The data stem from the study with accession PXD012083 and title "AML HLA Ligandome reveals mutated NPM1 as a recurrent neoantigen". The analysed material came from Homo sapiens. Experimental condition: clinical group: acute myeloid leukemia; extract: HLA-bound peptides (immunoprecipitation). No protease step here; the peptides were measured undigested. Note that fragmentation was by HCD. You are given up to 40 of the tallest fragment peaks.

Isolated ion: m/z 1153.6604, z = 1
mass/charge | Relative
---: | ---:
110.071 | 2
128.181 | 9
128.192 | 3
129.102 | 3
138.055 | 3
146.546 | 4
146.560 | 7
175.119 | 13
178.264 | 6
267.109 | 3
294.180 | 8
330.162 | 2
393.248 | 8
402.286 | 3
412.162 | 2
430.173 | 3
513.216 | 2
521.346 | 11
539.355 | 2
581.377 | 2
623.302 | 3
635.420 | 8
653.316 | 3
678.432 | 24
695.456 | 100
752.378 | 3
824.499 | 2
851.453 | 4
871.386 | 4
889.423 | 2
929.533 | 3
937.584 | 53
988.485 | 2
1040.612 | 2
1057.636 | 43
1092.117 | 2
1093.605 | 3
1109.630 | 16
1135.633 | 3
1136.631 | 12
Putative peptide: TDLEPPVVKR (99%)
PTMs: none
Formula: C51H88N14O16
Error: +2.5 ppm
Cleavages seen: 7 of 9
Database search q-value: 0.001
Protein match: Protein phosphatase 1 regulatory subunit 12A (PPP1R12A, O14974)
Protein positions: 22-31
Taxon: Homo sapiens
Order not fixed by the main ion series: T1-D2
Interpreted peaks: 175.119 y1, 294.180 internal PPV, 330.162 b3, 393.248 internal PPVV, 402.286 y3, 521.346 internal PPVVK, 581.377 y5-NH3, 653.316 b6, 678.432 y6-NH3, 695.456 y6, 752.378 b7, 824.499 y7, 851.453 b8, 937.584 y8, 1136.631 precursor-NH3